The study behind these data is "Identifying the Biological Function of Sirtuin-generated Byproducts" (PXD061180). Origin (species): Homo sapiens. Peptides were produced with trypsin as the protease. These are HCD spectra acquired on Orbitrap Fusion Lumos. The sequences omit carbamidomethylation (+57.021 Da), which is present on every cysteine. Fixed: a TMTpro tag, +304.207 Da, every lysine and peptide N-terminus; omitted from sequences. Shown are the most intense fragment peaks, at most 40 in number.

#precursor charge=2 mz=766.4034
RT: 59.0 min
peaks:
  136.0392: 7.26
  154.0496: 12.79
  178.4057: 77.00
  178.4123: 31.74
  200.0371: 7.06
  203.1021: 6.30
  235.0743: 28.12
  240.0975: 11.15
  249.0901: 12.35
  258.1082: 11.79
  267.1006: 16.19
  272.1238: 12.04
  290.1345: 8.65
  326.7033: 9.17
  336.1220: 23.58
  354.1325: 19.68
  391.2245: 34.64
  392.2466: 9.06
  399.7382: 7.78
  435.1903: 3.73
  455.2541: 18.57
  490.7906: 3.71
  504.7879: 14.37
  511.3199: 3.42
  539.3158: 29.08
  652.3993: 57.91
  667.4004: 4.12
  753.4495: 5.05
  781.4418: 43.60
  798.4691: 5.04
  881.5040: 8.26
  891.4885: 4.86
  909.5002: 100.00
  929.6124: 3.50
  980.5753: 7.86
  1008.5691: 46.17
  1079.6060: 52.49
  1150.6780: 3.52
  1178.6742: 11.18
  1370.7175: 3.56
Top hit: SFIEQVAVSM(+15.99)T
Confidence: 0.99
Modifications: oxidation on M10
Formula: C61[13C]7H111N13[15N]2O22S
Calculated mass: 1530.7924 Da
Matched intensity: 67%
Source protein: Pterin-4-alpha-carbinolamine dehydratase (PCBD1, P61457)
Residues: 94-104
Species: Homo sapiens
Termini: one end was not made by the enzyme
Assigned peaks:
203.10	y2-64
235.07	SM(+15.99) internal
240.10	EQ-18 internal
249.09	y2-18
258.11	EQ internal
267.10	y2
290.13	y3-64
336.12	y3-18
354.13	y3
392.25	b1
435.19	y4-18
511.32	a2
539.32	b2
652.40	b3
753.45	a4
781.44	b4
881.50	a5
891.49	b5-18
909.50	b5
980.58	a6
1008.57	b6
1079.61	b7
1150.68	a8
1178.67	b8